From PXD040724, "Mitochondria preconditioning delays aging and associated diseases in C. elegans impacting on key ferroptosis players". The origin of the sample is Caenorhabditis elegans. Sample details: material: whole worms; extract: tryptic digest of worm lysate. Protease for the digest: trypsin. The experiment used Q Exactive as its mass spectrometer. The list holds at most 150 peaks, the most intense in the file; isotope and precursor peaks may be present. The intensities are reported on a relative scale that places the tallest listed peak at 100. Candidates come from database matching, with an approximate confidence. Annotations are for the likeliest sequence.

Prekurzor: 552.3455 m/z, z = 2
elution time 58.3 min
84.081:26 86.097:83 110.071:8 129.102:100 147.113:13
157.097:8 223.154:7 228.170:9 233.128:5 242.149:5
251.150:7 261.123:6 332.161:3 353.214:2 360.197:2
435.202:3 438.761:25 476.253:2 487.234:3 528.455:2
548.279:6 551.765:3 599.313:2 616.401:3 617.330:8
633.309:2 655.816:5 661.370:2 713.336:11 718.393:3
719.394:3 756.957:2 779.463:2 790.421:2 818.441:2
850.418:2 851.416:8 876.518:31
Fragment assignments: 84.08: immonium K-17; 86.10: immonium L/I; 129.10: y1-18; 147.11: y1; 228.17: b2; 233.13: internal-PY-28; 261.12: internal-PY; 332.16: internal-PYA; 438.76: y8^2; 616.40: y6; 617.33: internal-PYALTA; 779.46: y7; 876.52: y8
Peptide candidates: {"KVPYALTAIK": 0.90}
PTMs: none | Theoretical neutral mass: 1102.6750 Da | Mass error: +1.3 ppm | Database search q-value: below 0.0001 | Protein match: Small ribosomal subunit protein uS13 (rps-18, O18240) | Taxon: Caenorhabditis elegans | Precursor neutral mass: 1102.676 Da | Order not shown by the fragments: K1-V2, A5-I9